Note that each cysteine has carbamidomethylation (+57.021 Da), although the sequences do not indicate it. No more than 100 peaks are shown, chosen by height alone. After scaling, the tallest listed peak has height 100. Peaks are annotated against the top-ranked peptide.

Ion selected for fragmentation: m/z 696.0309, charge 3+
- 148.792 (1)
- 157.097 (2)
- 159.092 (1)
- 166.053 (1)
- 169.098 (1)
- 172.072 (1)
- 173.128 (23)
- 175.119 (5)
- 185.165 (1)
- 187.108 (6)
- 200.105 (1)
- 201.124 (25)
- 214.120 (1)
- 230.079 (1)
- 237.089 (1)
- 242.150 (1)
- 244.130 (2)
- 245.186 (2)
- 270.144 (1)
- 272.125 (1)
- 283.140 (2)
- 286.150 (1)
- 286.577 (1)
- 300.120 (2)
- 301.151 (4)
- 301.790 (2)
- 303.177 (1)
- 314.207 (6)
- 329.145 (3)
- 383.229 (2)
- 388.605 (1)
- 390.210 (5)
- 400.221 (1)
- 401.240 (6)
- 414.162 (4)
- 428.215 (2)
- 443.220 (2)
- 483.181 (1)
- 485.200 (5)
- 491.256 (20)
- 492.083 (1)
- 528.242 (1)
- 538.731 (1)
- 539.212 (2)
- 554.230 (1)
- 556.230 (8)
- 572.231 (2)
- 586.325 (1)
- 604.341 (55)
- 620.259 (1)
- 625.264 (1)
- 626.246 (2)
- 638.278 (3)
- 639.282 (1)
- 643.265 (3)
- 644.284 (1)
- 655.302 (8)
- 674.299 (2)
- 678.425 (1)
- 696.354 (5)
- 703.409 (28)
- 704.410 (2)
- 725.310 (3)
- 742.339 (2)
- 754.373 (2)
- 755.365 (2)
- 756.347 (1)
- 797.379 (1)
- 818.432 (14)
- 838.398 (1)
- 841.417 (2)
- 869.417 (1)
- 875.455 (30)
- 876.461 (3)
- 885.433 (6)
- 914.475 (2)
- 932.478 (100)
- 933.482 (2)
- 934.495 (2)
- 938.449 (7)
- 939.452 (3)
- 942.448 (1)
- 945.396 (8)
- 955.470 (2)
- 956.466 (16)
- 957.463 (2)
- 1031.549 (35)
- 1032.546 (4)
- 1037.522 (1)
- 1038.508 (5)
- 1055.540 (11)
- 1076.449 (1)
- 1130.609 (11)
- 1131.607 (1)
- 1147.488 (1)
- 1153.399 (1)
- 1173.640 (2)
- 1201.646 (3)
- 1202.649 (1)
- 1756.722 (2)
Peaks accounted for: 157.097 is internal-VG, 173.128 is a2, 175.119 is y1, 201.124 is b2, 214.120 is internal-VGG, 230.079 is internal-DN, 242.150 is internal-AAV, 272.125 is internal-SPS, 286.150 is y2-17, 300.120 is internal-PSD, 303.177 is y2, 314.207 is b3, 329.145 is internal-VGGN(+0.98), 383.229 is b4-18, 390.210 is y3, 401.240 is b4, 414.162 is internal-PSDN, 485.200 is internal-PSDNA, 491.256 is y4, 586.325 is y5-18, 604.341 is y5, 703.409 is y6, 704.410 is y6 isotope, 818.432 is y7, 875.455 is y8, 876.461 is y8 isotope, 885.433 is b9, 914.475 is y9-18, 932.478 is y9, 933.482 is y9 isotope, 938.449 is b10-18, 939.452 is b10-18 isotope, 956.466 is b10, 957.463 is b10 isotope, 1031.549 is y10, 1032.546 is y10 isotope, 1037.522 is b11-18, 1038.508 is b11-17, 1055.540 is b11, 1130.609 is y11, 1131.607 is y11 isotope, 1201.646 is y12, 1202.649 is y12 isotope
Possible peptides:
1. SLLSPSDNAAVVGGN(+0.98)VLTSQR, probability 0.99
Modified residues: deamidation on N15 | Formula: C87H148N26O33 | Calculated monoisotopic mass: 2085.0702 Da | Cleavages seen: 15 of 20 | Species: Sordaria macrospora | Observed mass: 2085.071 Da | Stretches of unproven order: S1-L2, P5-A9

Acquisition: Organism: Sordaria macrospora. Sample details: strain: R19027 (wild type); genotype: wild type; genome: PRJNA391581; material: mycelium; time: 7 days; medium: BMM liquid medium; method: trypsin digestion, pH 8. Proteolytic enzyme: trypsin.